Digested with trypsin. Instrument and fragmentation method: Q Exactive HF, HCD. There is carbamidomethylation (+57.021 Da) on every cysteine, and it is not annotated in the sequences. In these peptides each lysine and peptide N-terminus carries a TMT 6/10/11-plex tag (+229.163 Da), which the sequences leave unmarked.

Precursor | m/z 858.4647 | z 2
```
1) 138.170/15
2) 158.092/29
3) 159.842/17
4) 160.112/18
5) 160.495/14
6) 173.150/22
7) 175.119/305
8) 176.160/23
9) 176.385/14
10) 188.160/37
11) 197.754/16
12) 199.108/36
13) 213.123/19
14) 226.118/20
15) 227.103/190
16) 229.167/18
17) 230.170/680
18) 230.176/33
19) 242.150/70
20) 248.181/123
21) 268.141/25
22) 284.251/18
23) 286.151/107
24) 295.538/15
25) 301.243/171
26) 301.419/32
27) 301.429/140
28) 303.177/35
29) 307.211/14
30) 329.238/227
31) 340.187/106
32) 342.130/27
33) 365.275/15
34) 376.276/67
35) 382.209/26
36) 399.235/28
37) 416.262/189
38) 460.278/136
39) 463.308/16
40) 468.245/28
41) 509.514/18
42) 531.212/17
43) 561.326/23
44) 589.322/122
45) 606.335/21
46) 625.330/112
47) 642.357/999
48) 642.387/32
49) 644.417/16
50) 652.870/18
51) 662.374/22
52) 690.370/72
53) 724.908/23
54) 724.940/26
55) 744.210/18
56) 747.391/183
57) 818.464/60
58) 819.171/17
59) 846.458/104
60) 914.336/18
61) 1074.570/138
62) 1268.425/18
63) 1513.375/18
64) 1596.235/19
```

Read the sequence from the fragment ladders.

The 2+ precursor at m/z 858.4647 corresponds to a neutral mass of 1714.915 Da.

y fragments, read from the C-terminus, starting with one water and one proton (19.018):
y1 175.119: +156.101 = R
y2 303.177: +128.058 = Q
y3 416.262: +113.085 = L/I
y5 642.357: +226.095 = perhaps E + P (order unknown)
From the last y ion to the whole peptide (MH+): 1073.57 = residues not identified by this step

b ladder as read from the N-terminus, with a proton (1.007) as the base:
b1 329.238: +328.231 = V with the terminal +229.16
b2 460.278: +131.040 = M
b3 589.322: +129.044 = E
b4 690.370: +101.048 = T
b5 747.391: +57.021 = G
b6 846.458: +99.067 = V
b8 1074.570: +228.112 = perhaps D + L/I, or E + V, or M + P (order unknown)

Reading, N- to C-terminus: VMETGV(228.112 Da)(226.095 Da)LQR (unresolved stretches are given as masses). Mass does not tell L from I, so L stands for either.

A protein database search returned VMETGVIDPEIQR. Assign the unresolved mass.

The gap of 228.112 is ID, calculated 228.111.
The gap of 226.095 is PE, calculated 226.095.
Its calculated mass is 1714.913 Da, and the precursor gives 1714.915.

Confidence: confident
Labelled peaks: 158.092 y1-17 | 175.119 y1 | 199.108 int(PE-28) | 227.103 int(PE) | 230.170 intact tag | 242.150 int(IQ) | 286.151 y2-17 | 301.243 a1 | 303.177 y2 | 329.238 b1 | 340.187 int(PEI) | 342.130 int(DPE) | 399.235 y3-17 | 416.262 y3 | 460.278 b2 | 468.245 int(PEIQ) | 561.326 a3 | 589.322 b3 | 625.330 y5-17 | 642.357 y5 | 662.374 a4 | 690.370 b4 | 747.391 b5 | 818.464 a6 | 846.458 b6 | 1074.570 b8